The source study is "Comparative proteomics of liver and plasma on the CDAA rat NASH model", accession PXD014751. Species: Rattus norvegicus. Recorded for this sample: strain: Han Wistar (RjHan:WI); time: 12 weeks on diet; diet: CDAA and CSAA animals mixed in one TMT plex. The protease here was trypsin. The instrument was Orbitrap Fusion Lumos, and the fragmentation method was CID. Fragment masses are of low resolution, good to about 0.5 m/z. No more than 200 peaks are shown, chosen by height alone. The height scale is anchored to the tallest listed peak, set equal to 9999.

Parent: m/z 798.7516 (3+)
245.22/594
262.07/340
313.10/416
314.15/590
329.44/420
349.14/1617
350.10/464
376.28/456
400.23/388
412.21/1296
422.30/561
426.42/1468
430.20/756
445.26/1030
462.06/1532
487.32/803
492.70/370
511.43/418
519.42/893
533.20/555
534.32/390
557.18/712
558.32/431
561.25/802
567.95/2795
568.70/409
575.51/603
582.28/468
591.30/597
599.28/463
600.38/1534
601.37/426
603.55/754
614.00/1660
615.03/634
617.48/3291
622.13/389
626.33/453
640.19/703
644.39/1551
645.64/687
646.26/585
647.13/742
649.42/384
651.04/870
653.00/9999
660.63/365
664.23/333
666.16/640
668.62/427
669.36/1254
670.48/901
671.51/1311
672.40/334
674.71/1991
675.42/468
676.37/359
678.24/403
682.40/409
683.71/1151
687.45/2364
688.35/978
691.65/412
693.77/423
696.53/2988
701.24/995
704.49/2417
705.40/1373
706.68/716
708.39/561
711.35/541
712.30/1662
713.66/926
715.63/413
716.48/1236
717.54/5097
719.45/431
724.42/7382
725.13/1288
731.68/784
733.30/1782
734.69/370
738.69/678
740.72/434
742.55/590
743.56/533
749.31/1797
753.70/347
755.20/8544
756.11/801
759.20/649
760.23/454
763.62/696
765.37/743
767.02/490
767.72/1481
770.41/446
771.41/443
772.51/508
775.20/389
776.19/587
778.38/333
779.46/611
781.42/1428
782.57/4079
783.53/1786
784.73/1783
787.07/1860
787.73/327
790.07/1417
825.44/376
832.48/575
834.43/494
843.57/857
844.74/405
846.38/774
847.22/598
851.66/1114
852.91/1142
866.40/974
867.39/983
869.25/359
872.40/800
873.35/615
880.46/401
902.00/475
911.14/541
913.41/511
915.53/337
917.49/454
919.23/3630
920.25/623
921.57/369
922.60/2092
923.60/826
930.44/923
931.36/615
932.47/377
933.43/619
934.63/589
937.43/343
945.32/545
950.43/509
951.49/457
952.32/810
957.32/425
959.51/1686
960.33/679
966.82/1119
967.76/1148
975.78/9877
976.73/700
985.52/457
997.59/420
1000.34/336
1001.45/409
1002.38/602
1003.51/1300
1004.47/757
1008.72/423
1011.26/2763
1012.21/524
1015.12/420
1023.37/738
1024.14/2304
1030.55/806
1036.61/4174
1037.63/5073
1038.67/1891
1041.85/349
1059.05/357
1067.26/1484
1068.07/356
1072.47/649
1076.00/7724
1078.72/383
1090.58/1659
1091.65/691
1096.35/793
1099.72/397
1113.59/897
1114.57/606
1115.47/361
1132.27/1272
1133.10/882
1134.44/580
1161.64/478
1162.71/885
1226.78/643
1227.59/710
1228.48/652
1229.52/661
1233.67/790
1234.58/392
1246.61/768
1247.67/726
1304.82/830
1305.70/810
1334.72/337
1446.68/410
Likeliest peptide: (+229.16)-FDVLFADPVASC(+57.02)GDLIAELL 90%
Chemical formula: C107[13C]4H173N22[15N]O33S
Precursor error: -2.6 ppm
Matched intensity: 31%
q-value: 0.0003
Precursor neutral mass: 2393.233 Da
Peptide ends: one end was not made by the enzyme
Marked peaks:
y2 245.22
y4 445.26
b3 591.30
b9++ 617.48
b10++ 653.00
y6 671.51
y6 M+1 672.40
b11++ 696.53
b4 704.49
b4 M+1 705.40
y8 843.57
y8 M+1 844.74
b5 851.66
b15++ 919.23
b6 922.60
b6 M+1 923.60
b16++ 975.78
y9 1003.51
y9 M+1 1004.47
b17++ 1011.26
b7 1037.63
b7 M+1 1038.67
b18++ 1076.00
y10 1090.58
y10 M+1 1091.65
b19++ 1132.27
y11 1161.64
b9 1233.67
b9 M+1 1234.58
b10 1304.82
b10 M+1 1305.70